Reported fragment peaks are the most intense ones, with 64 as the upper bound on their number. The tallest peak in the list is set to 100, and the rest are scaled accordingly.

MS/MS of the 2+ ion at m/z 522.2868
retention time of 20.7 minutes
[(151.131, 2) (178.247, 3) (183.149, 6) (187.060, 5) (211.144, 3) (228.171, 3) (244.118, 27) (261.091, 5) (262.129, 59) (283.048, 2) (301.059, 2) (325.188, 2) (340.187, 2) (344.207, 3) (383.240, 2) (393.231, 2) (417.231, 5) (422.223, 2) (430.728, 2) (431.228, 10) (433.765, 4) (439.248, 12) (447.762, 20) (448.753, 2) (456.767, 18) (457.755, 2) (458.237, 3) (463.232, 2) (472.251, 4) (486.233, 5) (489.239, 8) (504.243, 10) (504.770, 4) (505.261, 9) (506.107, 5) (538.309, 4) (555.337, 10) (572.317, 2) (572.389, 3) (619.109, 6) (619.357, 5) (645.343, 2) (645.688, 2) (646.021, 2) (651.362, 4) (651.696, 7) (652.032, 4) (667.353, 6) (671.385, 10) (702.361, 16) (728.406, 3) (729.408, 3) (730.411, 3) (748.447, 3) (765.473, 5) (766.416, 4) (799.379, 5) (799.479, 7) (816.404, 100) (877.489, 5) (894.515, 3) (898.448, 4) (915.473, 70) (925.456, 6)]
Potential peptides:
1. KVNGRPLEM, high, 99%
Calculated mass: 1042.5593 Da | Matched intensity: 51% | Bonds covered: 7 of 8 | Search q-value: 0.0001 | Residues the ladder does not order: P6-L7
Marked peaks: 816.404 (y7+), 915.473 (y8+), 447.762 (b8++), 702.361 (y6+), 439.248 (b8-NH3++), 555.337 (b5+), 489.239 (y4+), 799.379 (y7-NH3+), 877.489 (b8-NH3+), 765.473 (b7+), 261.091 (y2-H2O+), 538.309 (b5-NH3+), 898.448 (y8-NH3+), 894.515 (b8+), 748.447 (b7-NH3+), 228.171 (b2+), 211.144 (b2-NH3+), 458.237 (y8++), 383.240 (b7++), 325.188 (b3-NH3+), 645.343 (y5+), 340.187 (int. PLE)

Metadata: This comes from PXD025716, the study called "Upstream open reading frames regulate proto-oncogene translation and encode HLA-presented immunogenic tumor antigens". The sample comes from Homo sapiens. Sample conditions: material: CD34-enriched hematopoietic progenitor cells from mobilized blood; clinical group: benign (no hematological malignancy); extract: HLA class I peptides (W6/32 immunoaffinity); method: nano-LC-MS/MS, Orbitrap Fusion Lumos, CID, positive. A protease was not used on the sample before the peptides were measured. The method of fragmentation was CID.